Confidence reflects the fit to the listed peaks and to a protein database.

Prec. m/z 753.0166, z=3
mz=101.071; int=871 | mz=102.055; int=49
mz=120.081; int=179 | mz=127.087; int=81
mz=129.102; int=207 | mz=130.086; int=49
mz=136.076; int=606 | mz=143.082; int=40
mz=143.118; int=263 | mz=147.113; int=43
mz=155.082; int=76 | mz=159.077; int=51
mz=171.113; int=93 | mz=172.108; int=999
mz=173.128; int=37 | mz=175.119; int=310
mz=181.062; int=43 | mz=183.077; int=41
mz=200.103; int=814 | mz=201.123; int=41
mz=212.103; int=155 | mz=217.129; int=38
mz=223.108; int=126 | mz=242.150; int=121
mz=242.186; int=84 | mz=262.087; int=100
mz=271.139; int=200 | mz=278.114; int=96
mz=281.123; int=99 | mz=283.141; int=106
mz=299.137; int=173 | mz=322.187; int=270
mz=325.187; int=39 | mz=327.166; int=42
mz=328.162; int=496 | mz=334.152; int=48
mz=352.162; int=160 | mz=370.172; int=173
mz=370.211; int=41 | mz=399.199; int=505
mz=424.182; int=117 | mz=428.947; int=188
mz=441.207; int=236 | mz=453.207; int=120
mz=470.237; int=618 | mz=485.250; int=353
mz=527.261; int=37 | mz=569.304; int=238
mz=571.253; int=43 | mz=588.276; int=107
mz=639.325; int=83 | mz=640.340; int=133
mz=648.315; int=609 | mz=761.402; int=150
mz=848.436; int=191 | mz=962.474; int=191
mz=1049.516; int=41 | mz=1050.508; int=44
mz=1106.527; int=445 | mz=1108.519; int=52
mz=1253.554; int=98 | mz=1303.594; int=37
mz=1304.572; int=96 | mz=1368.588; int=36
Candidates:
1. [Carbamidomethyl]-AAQAAVASYNM[Oxidation]GSNSIYYFR (prob. 75%)
Precursor neutral mass: 2256.028 Da
Matched peaks: 172.108 (a2), 101.071 (a1), 200.103 (b2), 470.237 (b5), 648.315 (y4), 136.076 (immonium Y), 399.199 (b4), 328.162 (b3), 1106.527 (y9), 485.250 (y3), 175.119 (y1), 322.187 (y2), 143.118 (int. AV-CO), 569.304 (b6), 271.139 (int. AQA), 962.474 (y7), 848.436 (y6), 120.081 (immonium F), 761.402 (y5), 640.340 (b7), 242.150 (int. AAV), 453.207 (b5-NH3), 262.087 (int. NM[Oxidation]), 1253.554 (y10), 278.114 (int. YN), 171.113 (int. AV), 159.077 (int. AS), 201.123 (int. SI), 370.211 (int. QAAV), 1049.516 (y8), 143.082 (int. AA), 173.128 (int. SI-CO)

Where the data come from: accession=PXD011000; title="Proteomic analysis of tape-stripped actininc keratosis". Organism of origin: Homo sapiens. Digestion protease: trypsin. Run on Q Exactive, fragmented with HCD.